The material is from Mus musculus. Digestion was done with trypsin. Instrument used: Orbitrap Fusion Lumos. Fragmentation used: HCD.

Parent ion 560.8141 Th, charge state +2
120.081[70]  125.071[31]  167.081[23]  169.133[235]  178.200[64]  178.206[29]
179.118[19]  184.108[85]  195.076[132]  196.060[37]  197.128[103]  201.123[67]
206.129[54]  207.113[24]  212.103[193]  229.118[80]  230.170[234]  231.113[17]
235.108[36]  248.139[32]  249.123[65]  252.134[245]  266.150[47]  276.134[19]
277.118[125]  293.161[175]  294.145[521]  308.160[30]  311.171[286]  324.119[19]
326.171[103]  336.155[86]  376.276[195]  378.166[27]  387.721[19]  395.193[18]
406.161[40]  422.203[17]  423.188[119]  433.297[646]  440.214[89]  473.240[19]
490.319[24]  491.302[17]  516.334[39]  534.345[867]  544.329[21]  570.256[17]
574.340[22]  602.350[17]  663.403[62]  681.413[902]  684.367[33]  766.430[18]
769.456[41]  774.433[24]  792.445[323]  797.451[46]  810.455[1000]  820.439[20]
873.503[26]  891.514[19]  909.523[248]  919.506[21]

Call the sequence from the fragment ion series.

With m/z 560.8141 and charge 2+, the precursor has a neutral mass of 1119.614 Da.

y series, read from the C-terminus, beginning at water plus a proton (19.018):
y1 376.276: +357.258 = K(+229.16)
y2 433.297: +57.021 = G
y3 534.345: +101.048 = T
y4 681.413: +147.068 = F
y5 810.455: +129.042 = E
y6 909.523: +99.068 = V
Whole peptide (MH+) minus the last y ion: 211.10 = a gap that may be N + P (this step gives no order)

We read the b series from the N-terminus, starting from a proton (1.007):
b2 212.103: +211.096 = a gap that may be N + P (this step gives no order)
b3 311.171: +99.068 = V
b4 440.214: +129.043 = E

Combined: [gap 211.096]VEFTGK(+229.16). These steps give only the mass of each gap.

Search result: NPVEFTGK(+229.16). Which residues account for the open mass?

- NP: calculated 211.096, observed 211.096
Its calculated mass is 1119.613 Da, and the precursor gives 1119.614.

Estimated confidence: secure
Peak labels:
y1+: 376.28
y2+: 433.30
y3+: 534.35
y4+: 681.41
y5+: 810.46
y6+: 909.52
b2+: 212.10
b3+: 311.17
b4+: 440.21
y3-H2O+: 516.33
y4-H2O+: 663.40
y5-H2O+: 792.45
y6-H2O+: 891.51
b2-NH3+: 195.08
b3-H2O+: 293.16
b3-NH3+: 294.15
b4-H2O+: 422.20
b4-NH3+: 423.19
b5-NH3+: 570.26
a2+: 184.11
internal PV-CO: 169.13
internal PV: 197.13
internal VE-CO: 201.12
internal VE: 229.12
internal FT-H2O: 231.11
internal FT: 249.12
internal EF: 277.12
internal PVE-H2O: 308.16
internal PVE: 326.17
internal EFT: 378.17
internal PVEF: 473.24
imm. F: 120.08
tag ion: 230.17